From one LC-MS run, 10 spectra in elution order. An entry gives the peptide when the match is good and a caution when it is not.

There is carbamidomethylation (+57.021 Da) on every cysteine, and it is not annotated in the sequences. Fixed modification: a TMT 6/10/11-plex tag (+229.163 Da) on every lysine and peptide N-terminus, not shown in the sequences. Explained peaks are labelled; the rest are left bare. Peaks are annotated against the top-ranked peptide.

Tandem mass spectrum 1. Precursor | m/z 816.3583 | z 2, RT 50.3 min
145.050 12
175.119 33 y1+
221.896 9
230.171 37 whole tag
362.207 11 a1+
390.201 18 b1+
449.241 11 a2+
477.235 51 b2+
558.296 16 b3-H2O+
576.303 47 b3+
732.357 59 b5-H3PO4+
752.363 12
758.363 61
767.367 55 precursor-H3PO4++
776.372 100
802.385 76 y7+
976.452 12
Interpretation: CSVSS[Phospho]PSNTNNR
Certainty: fair, 80%
Competing matches: CSVS[Phospho]SPSNTNNR [speculative, 10%]

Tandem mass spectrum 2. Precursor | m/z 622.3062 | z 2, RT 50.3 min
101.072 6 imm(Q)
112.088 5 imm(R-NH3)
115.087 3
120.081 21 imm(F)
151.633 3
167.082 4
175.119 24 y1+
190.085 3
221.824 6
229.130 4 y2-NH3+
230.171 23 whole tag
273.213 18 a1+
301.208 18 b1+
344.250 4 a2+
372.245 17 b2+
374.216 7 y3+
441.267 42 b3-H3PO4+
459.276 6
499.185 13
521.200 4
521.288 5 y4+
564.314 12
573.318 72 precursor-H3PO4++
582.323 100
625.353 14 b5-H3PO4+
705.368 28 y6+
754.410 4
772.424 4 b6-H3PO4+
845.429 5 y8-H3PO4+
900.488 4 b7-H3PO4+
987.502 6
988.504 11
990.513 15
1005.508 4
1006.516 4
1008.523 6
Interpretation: AAS[Phospho]PSFQAR
Certainty: good, 95%

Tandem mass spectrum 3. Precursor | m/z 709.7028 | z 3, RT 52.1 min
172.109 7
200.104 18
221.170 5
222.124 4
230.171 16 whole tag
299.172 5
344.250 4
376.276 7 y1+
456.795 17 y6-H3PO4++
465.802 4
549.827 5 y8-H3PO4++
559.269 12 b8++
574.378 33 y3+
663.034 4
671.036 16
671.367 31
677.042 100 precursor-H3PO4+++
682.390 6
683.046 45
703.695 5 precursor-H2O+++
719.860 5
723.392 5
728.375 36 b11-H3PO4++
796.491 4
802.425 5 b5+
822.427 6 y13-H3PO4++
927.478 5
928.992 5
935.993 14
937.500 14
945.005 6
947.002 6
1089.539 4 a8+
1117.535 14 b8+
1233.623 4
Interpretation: RSEAEEGEVRT[Phospho]PTK
Certainty: good, 90%

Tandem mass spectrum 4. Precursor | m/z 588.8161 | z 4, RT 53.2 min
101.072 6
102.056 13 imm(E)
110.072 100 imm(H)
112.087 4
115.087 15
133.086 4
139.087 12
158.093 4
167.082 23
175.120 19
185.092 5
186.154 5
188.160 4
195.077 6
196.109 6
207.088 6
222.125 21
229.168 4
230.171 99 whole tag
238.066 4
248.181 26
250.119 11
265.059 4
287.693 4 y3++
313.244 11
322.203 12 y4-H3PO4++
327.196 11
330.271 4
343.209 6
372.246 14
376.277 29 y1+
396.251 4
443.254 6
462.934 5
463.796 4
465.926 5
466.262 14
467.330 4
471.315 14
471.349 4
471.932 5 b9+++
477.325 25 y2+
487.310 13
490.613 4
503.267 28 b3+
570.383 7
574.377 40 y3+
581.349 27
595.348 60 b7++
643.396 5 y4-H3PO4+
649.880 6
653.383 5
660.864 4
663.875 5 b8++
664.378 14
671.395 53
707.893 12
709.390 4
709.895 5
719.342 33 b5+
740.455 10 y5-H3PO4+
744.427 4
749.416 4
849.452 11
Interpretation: SADSELKHSTPS[Phospho]PTK
Certainty: good, 95%

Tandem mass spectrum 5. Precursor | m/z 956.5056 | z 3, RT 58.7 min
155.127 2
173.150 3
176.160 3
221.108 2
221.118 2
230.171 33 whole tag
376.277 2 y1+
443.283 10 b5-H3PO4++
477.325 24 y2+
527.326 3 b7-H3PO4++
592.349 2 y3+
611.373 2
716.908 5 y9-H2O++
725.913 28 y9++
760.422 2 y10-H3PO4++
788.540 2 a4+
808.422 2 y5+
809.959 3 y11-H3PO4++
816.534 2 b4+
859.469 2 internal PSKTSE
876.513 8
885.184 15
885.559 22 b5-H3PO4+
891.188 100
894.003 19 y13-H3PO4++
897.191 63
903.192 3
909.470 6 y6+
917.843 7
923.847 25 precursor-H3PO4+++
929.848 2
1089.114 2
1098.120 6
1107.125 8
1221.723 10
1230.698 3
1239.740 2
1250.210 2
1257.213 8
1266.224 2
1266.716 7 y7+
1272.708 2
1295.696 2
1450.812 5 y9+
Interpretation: AGTKS[Phospho]PAVS[Phospho]PSKTSEDTK
Certainty: good, 90%
Competing matches: AGTKS[Phospho]PAVSPS[Phospho]KTSEDTK [speculative, 5%]

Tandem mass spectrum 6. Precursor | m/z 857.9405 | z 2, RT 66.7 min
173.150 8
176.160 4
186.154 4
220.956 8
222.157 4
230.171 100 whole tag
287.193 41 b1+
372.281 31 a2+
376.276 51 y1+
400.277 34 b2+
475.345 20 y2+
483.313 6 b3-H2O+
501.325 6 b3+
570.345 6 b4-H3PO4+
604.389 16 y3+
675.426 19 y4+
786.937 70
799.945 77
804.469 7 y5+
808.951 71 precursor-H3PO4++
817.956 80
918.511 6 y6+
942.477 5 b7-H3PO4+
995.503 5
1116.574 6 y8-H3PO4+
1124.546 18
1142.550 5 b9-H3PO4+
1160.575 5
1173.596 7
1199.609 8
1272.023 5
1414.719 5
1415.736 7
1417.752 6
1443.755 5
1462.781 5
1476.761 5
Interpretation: GITS[Phospho]ENEAEVK
Certainty: firm, 98%

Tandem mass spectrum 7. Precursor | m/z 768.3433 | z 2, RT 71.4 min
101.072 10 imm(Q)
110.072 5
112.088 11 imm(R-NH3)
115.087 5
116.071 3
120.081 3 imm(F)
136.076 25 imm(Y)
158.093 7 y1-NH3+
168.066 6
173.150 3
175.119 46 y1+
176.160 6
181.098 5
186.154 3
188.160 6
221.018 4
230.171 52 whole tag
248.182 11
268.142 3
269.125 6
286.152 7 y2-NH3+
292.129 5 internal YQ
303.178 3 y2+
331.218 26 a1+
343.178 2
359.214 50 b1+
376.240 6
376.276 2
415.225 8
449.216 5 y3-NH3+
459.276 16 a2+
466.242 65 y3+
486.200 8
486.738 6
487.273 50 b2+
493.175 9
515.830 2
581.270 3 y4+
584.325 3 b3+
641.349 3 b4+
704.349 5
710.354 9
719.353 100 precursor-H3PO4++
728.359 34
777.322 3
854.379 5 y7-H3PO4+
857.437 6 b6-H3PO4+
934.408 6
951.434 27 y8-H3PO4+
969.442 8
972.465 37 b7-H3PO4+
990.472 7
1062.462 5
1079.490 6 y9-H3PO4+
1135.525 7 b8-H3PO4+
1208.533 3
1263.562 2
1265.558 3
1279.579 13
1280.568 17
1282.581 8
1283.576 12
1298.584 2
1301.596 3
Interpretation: EQPGS[Phospho]FDYQR
Certainty: firm, 99%

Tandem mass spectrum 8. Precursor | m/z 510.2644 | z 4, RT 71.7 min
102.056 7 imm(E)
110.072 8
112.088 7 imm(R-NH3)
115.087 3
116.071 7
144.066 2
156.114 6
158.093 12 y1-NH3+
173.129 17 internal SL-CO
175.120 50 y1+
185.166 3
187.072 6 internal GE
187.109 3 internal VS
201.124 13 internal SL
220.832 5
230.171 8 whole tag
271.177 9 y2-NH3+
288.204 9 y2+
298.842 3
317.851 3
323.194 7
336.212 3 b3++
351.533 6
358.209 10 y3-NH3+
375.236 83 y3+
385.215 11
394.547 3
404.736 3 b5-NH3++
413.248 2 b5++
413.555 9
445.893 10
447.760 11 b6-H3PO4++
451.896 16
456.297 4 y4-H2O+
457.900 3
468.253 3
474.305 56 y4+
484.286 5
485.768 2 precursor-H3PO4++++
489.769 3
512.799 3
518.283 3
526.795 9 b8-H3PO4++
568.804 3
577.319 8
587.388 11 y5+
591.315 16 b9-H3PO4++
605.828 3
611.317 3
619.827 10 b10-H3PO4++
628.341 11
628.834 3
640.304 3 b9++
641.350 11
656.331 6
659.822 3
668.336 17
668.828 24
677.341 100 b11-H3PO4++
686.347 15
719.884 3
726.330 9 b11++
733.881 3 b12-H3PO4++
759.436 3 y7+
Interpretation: RERPGS[Phospho]TGEGDLVSLR
Certainty: good, 90%
Competing matches: RERPGST[Phospho]GEGDLVSLR [speculative, 5%]

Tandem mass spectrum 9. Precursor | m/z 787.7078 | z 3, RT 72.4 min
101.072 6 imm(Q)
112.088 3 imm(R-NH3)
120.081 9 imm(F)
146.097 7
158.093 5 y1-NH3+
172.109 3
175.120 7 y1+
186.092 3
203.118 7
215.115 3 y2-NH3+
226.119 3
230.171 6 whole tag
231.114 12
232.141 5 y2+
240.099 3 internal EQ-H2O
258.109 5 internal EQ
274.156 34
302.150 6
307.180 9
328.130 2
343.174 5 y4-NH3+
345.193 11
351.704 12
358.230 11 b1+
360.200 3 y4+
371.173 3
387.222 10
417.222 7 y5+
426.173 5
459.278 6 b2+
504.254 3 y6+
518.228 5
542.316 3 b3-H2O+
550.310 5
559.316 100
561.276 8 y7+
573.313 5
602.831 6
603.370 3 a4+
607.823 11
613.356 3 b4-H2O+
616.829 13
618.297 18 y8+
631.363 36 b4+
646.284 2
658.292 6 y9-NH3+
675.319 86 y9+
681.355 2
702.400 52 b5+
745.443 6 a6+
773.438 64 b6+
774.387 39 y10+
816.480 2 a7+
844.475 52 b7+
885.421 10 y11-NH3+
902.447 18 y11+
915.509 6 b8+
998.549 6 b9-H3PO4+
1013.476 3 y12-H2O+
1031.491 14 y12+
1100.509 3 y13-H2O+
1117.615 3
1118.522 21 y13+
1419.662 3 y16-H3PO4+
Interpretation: QTTAAAAAT[Phospho]FSEQVGGGSGGAGR
Certainty: firm, 98%

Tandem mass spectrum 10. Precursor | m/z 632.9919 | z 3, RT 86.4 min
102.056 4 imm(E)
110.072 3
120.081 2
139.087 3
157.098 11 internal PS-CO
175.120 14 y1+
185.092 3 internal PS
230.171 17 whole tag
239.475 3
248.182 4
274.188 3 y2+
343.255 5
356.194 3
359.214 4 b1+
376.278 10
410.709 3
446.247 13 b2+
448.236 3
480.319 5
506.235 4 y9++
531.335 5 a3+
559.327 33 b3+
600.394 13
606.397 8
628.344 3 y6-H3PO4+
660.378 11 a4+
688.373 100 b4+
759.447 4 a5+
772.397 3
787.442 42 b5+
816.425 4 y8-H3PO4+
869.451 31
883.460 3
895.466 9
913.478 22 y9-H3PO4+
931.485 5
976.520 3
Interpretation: ESLEVVPSTS[Phospho]PTSVR
Certainty: fair, 70%
Competing matches: ESLEVVPSTSPTS[Phospho]VR [speculative, 10%]; ESLEVVPSTSPT[Phospho]SVR [speculative, 5%]; ESLEVVPS[Phospho]TSPTSVR [speculative, 5%]

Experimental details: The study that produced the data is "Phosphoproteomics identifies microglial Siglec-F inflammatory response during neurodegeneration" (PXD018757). Sample species: Mus musculus. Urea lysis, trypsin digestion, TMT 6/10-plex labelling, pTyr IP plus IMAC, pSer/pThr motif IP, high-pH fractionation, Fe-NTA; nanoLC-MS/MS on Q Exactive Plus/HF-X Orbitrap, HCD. The digesting enzyme was trypsin. Fragmentation was done with HCD.